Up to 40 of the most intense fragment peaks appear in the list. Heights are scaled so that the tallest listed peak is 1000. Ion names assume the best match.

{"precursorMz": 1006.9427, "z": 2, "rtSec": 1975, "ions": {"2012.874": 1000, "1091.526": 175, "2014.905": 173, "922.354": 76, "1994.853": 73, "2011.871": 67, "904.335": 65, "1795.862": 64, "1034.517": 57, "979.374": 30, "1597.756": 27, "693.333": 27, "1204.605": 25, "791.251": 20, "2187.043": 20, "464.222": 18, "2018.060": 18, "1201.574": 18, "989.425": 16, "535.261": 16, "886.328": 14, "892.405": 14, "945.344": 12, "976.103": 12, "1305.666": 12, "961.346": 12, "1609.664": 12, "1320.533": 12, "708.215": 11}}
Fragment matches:
y4 464.222
y5 535.261
y7 693.333
y10 1034.517
y11 1091.526
y12 1204.605
y13 1305.666
y18²⁺ 892.405
b7 708.215
b9 922.354
b10 979.374
b13 1320.533
b8-H2O 791.251
b9-H2O 904.335
b10-H2O 961.346
p 2012.874
Leading candidate: NDSSC[Carbamidomethyl]GSTIGPMLSAAMGTR
Confidence: 90%
Formula: C78H133N25O31S3; Backbone bonds with an ion: 8 of 19; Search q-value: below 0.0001; Protein: aspartyl aminopeptidase (PDIGIT_LOCUS10886, A0A9W4UKC7); Residues: 474-493; Taxon: Periconia digitata

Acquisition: The biological material was derived from Periconia digitata. Digestion enzyme: trypsin. For these measurements the instrument was timsTOF Pro.